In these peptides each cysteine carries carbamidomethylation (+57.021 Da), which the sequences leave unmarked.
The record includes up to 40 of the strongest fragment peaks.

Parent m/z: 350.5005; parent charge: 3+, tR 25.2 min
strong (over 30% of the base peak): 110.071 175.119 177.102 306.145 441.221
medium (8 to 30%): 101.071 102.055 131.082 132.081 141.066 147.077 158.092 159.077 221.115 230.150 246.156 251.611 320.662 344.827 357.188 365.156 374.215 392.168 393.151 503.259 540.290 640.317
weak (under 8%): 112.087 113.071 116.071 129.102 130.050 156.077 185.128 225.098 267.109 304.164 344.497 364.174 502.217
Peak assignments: y1 +R at 175.119; y2 +A at 246.156; y3 +Q at 374.215; y4 +E at 503.259; y5 +H at 640.317; y5^2+ at 320.662; y3-17 at 357.188; b4-18 at 392.168; b4-17 at 393.151; a1 at 101.071; a2 at 158.092; prec-18^3+ at 344.497; prec-17^3+ at 344.827; internal SH at 225.098; internal HE at 267.109; imm E at 102.055; imm H at 110.071; imm R-17 at 112.087
Peptide call: QGSHHEQAR (0.99)
Mods: none
Molecular formula: C41H64N18O15
Monoisotopic mass: 1048.4799 Da
Backbone bonds with an ion: 5 of 8
From protein: Filaggrin (FLG, P20930)
Taxon: Homo sapiens
Measured neutral mass: 1048.480 Da
Order not fixed by the main ion series: Q1-H4

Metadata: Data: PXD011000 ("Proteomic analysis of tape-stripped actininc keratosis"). Source organism: Homo sapiens. Recorded for this sample: material: skin stratum corneum (tape strip); clinical group: actinic keratosis lesion. The digestion used trypsin. Peptides were fragmented with HCD and the spectra were recorded on Q Exactive.